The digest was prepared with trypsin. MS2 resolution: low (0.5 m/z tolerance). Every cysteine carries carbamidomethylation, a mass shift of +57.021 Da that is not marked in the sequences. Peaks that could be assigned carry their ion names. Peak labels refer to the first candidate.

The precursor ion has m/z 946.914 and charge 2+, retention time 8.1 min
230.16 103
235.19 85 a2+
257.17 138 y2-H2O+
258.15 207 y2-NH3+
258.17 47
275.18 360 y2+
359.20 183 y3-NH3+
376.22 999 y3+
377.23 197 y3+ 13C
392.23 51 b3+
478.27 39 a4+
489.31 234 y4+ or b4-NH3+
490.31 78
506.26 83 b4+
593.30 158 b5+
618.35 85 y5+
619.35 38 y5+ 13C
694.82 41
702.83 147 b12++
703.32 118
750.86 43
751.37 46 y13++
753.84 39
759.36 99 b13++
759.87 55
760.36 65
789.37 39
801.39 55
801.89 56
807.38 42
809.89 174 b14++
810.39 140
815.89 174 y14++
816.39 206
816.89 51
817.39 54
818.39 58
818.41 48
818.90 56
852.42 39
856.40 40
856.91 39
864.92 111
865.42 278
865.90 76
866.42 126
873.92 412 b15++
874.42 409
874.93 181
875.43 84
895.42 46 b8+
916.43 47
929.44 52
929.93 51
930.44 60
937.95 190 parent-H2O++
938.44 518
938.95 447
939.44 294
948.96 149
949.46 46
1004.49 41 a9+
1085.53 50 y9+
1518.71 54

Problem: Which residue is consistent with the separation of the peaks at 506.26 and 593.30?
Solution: The residue mass of serine (S) is 87.03, which matches the gap of 87.04.

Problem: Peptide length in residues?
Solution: 16 residues.

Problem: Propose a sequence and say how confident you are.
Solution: {"YVENSSQSHENEITQQ": "99%"}

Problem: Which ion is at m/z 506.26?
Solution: The ion at m/z 506.26 is b4+, corresponding to the first 4 residues (YVEN), charge 1+.

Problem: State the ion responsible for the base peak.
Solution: m/z 376.22, ion y3+, the last 3 residues (TQQ), charge 1+.

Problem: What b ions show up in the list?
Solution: b3, b4, b5, b8, b12, b13, b14 and b15.